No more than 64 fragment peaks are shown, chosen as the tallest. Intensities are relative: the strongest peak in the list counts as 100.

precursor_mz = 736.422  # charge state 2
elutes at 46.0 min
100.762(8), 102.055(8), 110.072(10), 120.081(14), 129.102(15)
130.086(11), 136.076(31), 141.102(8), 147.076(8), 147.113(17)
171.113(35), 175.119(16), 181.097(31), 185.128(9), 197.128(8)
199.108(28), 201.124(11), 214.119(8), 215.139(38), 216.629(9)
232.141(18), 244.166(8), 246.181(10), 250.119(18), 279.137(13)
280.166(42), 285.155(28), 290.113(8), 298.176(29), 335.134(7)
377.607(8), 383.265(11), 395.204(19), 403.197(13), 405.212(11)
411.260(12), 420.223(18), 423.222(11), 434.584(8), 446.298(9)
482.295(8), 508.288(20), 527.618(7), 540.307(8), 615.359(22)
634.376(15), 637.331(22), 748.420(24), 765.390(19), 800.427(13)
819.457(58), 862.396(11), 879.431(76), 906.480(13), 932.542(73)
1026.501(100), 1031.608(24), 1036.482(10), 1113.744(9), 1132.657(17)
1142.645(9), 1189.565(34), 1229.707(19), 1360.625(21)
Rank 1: ELPTVIANSTTVVK
How sure: 99%
Alternative assignments: n/a
Modified residues: none
Monoisotopic mass: 1470.8294 Da
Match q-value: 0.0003
Protein: Uncharacterized protein Rv3633 (Rv3633, P9WI89)
Position in protein: 44-57
Taxon: Mycobacterium tuberculosis
Assigned peaks:
- y1, 147.11
- y2, 246.18
- y4, 446.30
- y6, 634.38
- y7, 748.42
- y8, 819.46
- y9, 932.54
- y10, 1031.61
- y11, 1132.66
- y12, 1229.71
- y12²⁺, 615.36
- b5, 540.31
- y1-H2O, 129.10
- y1-NH3, 130.09
- b4-H2O, 423.22
- a1, 102.06
- a2, 215.14
- int(PTV-H2O), 280.17
- int(PTV), 298.18
- int(LPTV), 411.26
- int(PTVIA), 482.30
Apparently also in the isolation window: LGNYFNQELYGR/2 at m/z 737.36, with b2 171.11, y1 175.12, y2 232.14, b3 285.16, y3 395.20, y4 508.29, y5 637.33, y6 765.39, y7 879.43, y8 1026.50, y9 1189.57, y11 1360.63

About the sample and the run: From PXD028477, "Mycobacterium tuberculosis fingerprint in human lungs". The study covers Homo sapiens and Mycobacterium tuberculosis H37Rv. Recorded for this sample: material: exhaled breath condensate; extract: total protein, trypsin digest. The protease here was trypsin. Spectra from Q Exactive HF-X.